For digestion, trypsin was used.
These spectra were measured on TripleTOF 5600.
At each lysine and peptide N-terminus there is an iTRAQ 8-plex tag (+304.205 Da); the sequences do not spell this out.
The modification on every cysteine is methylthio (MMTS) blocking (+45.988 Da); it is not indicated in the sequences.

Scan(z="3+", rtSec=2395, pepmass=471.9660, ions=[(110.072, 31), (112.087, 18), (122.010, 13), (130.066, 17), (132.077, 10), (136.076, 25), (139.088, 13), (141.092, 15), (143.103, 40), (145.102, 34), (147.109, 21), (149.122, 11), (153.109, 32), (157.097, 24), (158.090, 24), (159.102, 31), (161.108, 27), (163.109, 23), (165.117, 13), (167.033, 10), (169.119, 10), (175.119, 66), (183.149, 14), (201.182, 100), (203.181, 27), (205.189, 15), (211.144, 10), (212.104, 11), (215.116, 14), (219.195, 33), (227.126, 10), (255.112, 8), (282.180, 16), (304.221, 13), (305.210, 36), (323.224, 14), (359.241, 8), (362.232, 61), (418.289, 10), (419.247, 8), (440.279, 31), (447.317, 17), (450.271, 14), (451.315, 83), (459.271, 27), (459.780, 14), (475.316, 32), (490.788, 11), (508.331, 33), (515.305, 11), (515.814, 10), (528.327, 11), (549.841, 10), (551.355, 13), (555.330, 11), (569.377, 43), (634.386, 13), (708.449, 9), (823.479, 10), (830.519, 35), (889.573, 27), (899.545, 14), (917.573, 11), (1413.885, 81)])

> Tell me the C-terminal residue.
R (arginine).

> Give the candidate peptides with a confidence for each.
GLVDRPLALR 99%

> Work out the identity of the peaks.
112.087 [imm R-NH3], 158.090 [y1-NH3], 175.119 [y1], 305.210 [whole tag], 359.241 [y3], 362.232 [b1], 447.317 [a2], 475.316 [b2], 528.327 [b7++], 555.330 [b8-NH3++], 569.377 [y5], 708.449 [y6-NH3], 823.479 [y7-NH3], 1413.885 [precursor]

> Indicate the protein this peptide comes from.
Epiplakin (EPPK1, P58107), residues 384 to 393.